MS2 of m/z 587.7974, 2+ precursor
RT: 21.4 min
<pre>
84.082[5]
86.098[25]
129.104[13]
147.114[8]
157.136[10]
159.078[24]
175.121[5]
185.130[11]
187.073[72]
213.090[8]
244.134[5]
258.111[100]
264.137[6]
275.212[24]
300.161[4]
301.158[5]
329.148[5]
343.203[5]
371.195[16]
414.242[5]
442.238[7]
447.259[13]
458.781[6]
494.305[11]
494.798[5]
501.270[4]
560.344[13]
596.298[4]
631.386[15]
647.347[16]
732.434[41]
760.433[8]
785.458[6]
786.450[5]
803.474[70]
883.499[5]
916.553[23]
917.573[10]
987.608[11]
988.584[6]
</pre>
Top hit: DGNQLTLEER, probability 0.60; else other, probability 0.40
Interpreted peaks: y1 = 175.121 | y5 = 647.347 | y6 = 760.433 | imm L/I = 86.098

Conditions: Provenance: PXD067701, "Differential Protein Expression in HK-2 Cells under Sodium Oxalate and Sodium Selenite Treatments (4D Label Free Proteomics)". Source species: Homo sapiens. Sample details: strain: HK-2; material: cells. Enzyme used for proteolysis: trypsin. Instrument and fragmentation method: Q Exactive, HCD.